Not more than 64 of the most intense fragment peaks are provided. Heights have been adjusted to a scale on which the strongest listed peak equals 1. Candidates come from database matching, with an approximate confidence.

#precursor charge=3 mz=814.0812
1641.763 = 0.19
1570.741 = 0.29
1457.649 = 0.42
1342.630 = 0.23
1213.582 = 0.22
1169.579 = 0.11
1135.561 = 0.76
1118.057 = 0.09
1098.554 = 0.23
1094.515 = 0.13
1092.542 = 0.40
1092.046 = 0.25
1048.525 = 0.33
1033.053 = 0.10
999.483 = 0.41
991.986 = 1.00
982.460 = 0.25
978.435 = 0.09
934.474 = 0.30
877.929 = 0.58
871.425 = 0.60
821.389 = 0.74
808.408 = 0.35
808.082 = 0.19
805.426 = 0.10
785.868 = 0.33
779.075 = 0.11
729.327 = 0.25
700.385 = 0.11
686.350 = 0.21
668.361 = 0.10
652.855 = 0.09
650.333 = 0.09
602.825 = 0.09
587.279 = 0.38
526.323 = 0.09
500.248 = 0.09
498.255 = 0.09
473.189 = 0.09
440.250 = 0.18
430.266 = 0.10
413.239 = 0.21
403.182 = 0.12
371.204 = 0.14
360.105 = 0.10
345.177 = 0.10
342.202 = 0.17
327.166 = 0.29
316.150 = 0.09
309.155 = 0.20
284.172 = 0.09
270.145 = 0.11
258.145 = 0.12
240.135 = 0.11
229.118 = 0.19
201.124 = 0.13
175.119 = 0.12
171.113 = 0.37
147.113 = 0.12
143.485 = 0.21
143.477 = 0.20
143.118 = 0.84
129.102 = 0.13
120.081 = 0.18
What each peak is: 991.986 y(18)++, 143.118 a(2)+, 1135.561 y(21)++, 821.389 y(15)++, 871.425 y(8)+, 877.929 y(16)++, 1457.649 y(13)+, 999.483 y(9)+, 1092.542 y(20)++ M+1, 587.279 y(5)+, 171.113 b(2)+, 808.408 p-NH3+++, 1048.525 y(19)++, 785.868 y(14)++, 934.474 y(17)++, 327.166 b(4)-H2O+, 1570.741 y(14)+, 982.460 y(9)-NH3+, 729.327 y(13)++, 1092.046 y(20)++, 1342.630 y(12)+, 1098.554 y(10)+, 1213.582 y(11)+, 686.350 y(6)+, 413.239 internal-DLLA, 229.118 internal-ID, 808.082 p-H2O+++, 1641.763 y(15)+, 440.250 b(5)-H2O+, 342.202 internal-IDL, 371.204 y(3)+, 129.102 y(1)-H2O+, 201.124 internal-LS, 258.145 b(3)+, 403.182 internal-SSID, 147.113 y(1)+, 240.135 b(3)-H2O+, 668.361 b(7)-H2O+, 360.105 internal-DED, 345.177 b(4)+, 316.150 internal-SID, 473.189 internal-LDED, 500.248 y(4)+, 284.172 y(2)+
Candidates, best first:
1) GLSSIDLLALDEDVQGQVSESHK - secure
Modified residues: none
Theoretical neutral mass: 2439.2129 Da
Error: +3.6 ppm
Explained intensity: 84%
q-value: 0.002
Protein: Zinc finger protein sdc-3 (sdc-3, P34706)
Precursor neutral mass: 2439.222 Da

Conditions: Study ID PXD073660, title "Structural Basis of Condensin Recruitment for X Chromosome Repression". The sample is from Caenorhabditis elegans. Sample details: treatment: BS3 cross-linking; dose: 0.5 mM BS3; extract: in-gel trypsin digest of cross-linked bands. The proteins underwent trypsin digestion. The instrument used was Orbitrap Ascend.